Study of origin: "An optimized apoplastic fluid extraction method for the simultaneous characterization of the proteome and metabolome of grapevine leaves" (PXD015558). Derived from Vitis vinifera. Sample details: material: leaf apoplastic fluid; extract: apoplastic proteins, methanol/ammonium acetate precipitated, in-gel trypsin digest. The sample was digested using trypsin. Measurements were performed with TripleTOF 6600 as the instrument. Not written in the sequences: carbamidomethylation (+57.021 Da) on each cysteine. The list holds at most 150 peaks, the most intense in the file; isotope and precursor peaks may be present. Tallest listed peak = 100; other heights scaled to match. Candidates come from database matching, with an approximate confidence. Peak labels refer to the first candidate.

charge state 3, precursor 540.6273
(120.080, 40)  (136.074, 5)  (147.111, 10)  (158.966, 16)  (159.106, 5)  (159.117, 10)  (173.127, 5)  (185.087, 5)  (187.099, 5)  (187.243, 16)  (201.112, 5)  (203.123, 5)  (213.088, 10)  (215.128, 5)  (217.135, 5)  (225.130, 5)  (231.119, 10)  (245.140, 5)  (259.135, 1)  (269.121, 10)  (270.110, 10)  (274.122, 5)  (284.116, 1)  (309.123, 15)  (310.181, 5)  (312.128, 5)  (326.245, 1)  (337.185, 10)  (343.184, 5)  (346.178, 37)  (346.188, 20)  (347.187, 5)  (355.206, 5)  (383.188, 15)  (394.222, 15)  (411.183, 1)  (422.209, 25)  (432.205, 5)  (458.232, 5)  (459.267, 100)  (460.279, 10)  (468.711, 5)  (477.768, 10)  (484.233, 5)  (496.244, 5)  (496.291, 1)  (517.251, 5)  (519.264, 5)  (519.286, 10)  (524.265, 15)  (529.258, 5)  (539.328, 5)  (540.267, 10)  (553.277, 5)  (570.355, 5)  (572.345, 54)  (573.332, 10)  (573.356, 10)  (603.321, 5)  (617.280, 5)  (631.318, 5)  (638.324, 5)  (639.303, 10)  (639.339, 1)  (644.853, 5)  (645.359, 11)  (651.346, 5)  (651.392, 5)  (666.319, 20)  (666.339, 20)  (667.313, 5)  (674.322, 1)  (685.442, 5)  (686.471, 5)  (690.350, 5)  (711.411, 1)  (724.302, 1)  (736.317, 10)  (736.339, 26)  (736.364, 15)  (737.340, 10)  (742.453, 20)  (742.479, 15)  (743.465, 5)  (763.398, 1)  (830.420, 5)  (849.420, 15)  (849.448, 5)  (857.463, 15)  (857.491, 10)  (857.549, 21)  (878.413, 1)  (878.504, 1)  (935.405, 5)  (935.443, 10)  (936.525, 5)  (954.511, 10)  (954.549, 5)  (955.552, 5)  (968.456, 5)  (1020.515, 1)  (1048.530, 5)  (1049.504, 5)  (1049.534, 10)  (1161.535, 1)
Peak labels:
346.188 y_3
459.267 y_4
572.345 y_5
685.442 y_6
742.453 y_7
857.491 y_8
954.549 y_9
477.768 y_9 2+
309.123 b_3
422.209 b_4
519.264 b_5
666.339 b_6
763.398 b_7
878.413 b_8
935.443 b_9
1048.530 b_10
936.525 y_9-H2O
394.222 a_4
1020.515 a_10
270.110 internal PDG
383.188 internal PDGL
120.080 Imm-F
347.187 y_3 13C
460.279 y_4 13C
573.356 y_5 13C
743.465 y_7 13C
955.552 y_9 13C
Putative peptide: GHNLPFPDGLLINGR
Chance of being right: 0.99
Chemical formula: C73H114N22O20; Monoisotopic mass: 1618.8580 Da; Precursor error: +1.3 ppm; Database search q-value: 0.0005; Neutral mass: 1618.860 Da